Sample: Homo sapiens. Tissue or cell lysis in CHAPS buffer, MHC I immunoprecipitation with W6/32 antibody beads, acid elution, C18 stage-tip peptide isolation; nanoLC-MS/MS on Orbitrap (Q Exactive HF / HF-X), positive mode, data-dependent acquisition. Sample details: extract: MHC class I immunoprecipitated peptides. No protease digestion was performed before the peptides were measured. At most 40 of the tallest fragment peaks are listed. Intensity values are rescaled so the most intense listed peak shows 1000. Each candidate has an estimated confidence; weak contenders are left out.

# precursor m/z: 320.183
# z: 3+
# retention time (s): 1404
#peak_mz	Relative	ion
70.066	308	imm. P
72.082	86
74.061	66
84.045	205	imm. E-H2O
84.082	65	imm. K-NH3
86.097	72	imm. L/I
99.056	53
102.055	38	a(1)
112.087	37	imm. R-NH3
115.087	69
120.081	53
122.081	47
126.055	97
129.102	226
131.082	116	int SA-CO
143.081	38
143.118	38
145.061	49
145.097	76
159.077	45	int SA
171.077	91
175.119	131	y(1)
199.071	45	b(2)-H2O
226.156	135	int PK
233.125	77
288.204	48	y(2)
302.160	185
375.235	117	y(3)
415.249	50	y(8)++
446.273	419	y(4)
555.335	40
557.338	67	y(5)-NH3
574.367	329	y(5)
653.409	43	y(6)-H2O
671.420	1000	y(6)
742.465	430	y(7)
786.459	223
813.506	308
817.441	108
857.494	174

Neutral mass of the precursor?
From (m/z − 1.00728) × 3 we get 957.527 Da.

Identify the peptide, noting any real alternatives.
ESAPKASLR
Estimated probability: 0.99

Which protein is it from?
DNA replication licensing factor MCM6 (MCM6, Q14566), residues 706 to 714.

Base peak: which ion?
The m/z 671.420 peak is y(6), meaning the last 6 residues (PKASLR), charge 1+.